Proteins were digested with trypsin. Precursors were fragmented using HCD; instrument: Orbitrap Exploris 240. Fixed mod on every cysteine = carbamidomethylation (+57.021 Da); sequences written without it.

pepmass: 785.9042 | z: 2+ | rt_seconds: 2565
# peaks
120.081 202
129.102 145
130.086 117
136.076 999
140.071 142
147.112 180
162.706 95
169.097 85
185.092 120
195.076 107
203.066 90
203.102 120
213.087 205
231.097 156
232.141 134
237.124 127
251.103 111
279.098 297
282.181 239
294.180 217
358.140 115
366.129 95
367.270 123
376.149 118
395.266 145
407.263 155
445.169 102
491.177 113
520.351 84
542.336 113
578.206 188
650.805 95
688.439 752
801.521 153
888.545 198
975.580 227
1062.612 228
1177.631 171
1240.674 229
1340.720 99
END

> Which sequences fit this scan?
1) ETYDSSSLPALLFK, almost certain, 99%

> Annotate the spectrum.
imm F = 120.08, y1-H2O = 129.10, y1-NH3 = 130.09, imm Y = 136.08, y1 = 147.11, internal PA = 169.10, internal DS = 203.07, a2 = 203.10, b2-H2O = 213.09, b2 = 231.10, internal YD-CO = 251.10, internal YD = 279.10, internal LPA = 282.18, y2 = 294.18, internal YDS = 366.13, b3-H2O = 376.15, internal LPAL = 395.27, y3 = 407.26, b4-H2O = 491.18, y4 = 520.35, internal PALLF = 542.34, b5-H2O = 578.21, y6 = 688.44, y7 = 801.52, y8 = 888.55, y9 = 975.58, y10 = 1062.61, y11 = 1177.63, y12 = 1340.72

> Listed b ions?
b2.

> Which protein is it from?
Centromere protein U (CENPU, Q71F23), residues 380 to 393.

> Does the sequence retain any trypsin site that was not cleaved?
Missed cleavages: none.

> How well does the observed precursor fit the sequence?
Calculated m/z: 785.9036; error: +0.8 ppm.